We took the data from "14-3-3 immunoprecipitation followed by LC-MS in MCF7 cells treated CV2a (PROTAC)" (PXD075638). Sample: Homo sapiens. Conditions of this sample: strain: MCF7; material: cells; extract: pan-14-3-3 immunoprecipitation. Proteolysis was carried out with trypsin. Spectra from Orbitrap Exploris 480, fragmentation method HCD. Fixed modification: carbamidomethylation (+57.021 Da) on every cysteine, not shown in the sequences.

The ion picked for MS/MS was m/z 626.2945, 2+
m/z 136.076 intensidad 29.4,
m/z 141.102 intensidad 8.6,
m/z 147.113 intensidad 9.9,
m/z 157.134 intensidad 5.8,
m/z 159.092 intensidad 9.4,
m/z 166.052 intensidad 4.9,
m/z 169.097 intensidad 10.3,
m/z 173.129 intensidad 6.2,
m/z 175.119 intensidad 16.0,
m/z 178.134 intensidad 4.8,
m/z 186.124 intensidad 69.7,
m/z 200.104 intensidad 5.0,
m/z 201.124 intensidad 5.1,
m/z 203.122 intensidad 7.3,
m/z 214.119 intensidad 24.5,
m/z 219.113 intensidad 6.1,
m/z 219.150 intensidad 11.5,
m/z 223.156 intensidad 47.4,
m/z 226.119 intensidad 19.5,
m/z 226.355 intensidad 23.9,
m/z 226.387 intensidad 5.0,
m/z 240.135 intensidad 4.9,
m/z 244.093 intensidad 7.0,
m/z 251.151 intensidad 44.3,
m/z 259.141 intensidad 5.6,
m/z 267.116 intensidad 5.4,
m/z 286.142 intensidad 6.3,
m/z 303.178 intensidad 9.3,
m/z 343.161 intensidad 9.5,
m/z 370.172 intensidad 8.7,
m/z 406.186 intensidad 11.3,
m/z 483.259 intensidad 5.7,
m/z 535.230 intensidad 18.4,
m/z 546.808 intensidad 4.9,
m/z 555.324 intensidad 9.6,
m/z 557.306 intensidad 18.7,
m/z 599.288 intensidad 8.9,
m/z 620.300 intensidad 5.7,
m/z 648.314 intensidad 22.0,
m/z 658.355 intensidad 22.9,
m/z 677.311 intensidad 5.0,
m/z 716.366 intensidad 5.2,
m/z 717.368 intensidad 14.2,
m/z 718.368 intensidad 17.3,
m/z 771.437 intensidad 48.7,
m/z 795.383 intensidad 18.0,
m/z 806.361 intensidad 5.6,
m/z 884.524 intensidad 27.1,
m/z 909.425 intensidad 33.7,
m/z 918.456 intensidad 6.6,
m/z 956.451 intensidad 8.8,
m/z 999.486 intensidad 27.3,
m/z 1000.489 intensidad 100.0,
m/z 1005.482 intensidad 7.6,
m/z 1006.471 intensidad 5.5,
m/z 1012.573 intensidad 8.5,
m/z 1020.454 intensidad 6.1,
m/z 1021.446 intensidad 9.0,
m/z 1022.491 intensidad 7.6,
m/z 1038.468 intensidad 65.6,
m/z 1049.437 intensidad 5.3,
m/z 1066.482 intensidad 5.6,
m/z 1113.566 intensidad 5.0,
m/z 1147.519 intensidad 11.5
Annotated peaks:
175.119: y(1) +R
406.186: y(3) +AC
535.230: y(4) +E
648.314: y(5) +L
795.383: y(6) +F
909.425: y(7) +N
1038.468: y(8) +E
214.119: b(2) +NV
343.161: b(3) +E
1020.454: y(8)-H2O
1021.446: y(8)-NH3
186.124: a(2)
Possible sequences:
  NVENFLEACR (firm, 99%)
Elemental formula: C52H82N16O18S; Calculated mass: 1250.5714 Da; Mass error: +2.5 ppm; Intensity explained: 30%; Backbone bonds with an ion: 7 of 9; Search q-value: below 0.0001; Neutral mass: 1250.574 Da